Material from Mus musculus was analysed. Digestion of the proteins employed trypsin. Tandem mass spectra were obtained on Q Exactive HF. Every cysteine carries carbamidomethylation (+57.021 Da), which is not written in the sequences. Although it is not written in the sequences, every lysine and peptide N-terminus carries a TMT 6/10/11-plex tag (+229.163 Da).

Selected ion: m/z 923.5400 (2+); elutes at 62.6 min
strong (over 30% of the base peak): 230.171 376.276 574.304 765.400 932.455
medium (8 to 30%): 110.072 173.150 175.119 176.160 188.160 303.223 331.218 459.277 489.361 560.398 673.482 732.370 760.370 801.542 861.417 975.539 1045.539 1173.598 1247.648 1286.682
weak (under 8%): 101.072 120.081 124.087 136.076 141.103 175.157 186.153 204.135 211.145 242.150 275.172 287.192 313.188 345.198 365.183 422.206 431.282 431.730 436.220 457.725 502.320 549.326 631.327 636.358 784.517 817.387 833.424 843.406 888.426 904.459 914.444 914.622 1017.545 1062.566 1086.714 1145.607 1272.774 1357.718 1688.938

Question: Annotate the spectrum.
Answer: {"376.276": "y1 +K", "489.361": "y2 +I", "560.398": "y3 +A", "673.482": "y4 +L", "801.542": "y5 +Q", "914.622": "y6 +L", "1086.714": "y8 +TA", "1272.774": "y10 +GE", "331.218": "b1 +T", "459.277": "b2 +Q", "574.304": "b3 +D", "631.327": "b4 +G", "760.370": "b5 +E", "861.417": "b6 +T", "932.455": "b7 +A", "1045.539": "b8 +L", "1173.598": "b9 +Q", "1286.682": "b10 +L", "1357.718": "b11 +A", "784.517": "y5-NH3", "843.406": "b6-H2O", "914.444": "b7-H2O", "303.223": "a1", "431.282": "a2", "732.370": "a5", "833.424": "a6", "904.459": "a7", "1017.545": "a8", "1145.607": "a9", "242.150": "int LQ", "313.188": "int ALQ", "101.072": "Imm-Q", "230.171": "whole tag"}

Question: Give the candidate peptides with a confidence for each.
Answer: TQDGETALQLAIK
Conf.: 99%